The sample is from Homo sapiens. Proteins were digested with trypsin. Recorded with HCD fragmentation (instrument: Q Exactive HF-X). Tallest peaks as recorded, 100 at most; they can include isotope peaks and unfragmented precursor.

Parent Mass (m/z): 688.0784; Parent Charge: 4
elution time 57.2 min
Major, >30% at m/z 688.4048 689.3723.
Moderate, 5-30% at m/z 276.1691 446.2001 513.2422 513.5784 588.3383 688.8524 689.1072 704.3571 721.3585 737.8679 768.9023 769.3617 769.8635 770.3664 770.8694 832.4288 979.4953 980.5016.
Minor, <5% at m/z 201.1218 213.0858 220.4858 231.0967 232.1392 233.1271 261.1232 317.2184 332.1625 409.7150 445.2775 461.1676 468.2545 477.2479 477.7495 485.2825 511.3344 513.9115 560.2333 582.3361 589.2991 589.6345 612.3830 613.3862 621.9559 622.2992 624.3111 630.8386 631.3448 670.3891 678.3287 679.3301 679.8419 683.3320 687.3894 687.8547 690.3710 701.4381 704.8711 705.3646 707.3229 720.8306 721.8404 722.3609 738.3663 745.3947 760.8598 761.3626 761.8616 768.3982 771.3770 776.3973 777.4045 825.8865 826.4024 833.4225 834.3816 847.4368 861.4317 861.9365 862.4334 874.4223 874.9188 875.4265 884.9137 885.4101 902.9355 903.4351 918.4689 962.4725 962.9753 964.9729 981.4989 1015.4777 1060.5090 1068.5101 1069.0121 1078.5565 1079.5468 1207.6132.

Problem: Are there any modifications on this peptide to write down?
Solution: Yes, as follows: oxidation on M13.

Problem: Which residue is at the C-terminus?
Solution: That is lysine (K).

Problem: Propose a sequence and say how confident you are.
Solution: FKPAYNPYTEPSM[+15.9949]EVFSYHQGLK, 0.99

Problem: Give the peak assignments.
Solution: 317.2184: y(3) | 445.2775: y(4) | 582.3361: y(5) | 745.3947: y(6) | 832.4288: y(7) | 979.4953: y(8) | 1078.5565: y(9) | 1207.6132: y(10) | 769.8635: y(13)²⁺ | 513.5784: y(13)³⁺ | 834.3816: y(14)²⁺ | 884.9137: y(15)²⁺ | 769.3617: y(19)³⁺ | 276.1691: b(2) | 721.3585: b(6) | 409.7150: b(7)²⁺ | 962.4725: y(8)-NH3 | 737.8679: y(13)-CH4SO²⁺ | 760.8598: y(13)-H2O²⁺ | 825.8865: y(14)-NH3²⁺ | 446.2001: int PAYN | 461.1676: int EPSM[+15.9949] | 560.2333: int PSM[+15.9949]EV | 513.9115: y(13)³⁺+i | 722.3609: b(6)+i | 738.3663: y(13)-CH4SO²⁺+i | 761.3626: y(13)-H2O²⁺+i | 761.8616: y(13)-H2O²⁺+2i | 770.3664: y(13)²⁺+i | 770.8694: y(13)²⁺+2i | 771.3770: y(13)²⁺+3i | 885.4101: y(15)²⁺+i | 980.5016: y(8)+i | 981.4989: y(8)+2i

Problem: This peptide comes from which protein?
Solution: Phenylalanine--tRNA ligase alpha subunit (FARSA, Q9Y285), residues 405 to 427.

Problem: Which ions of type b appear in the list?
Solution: b2, b6 and b7.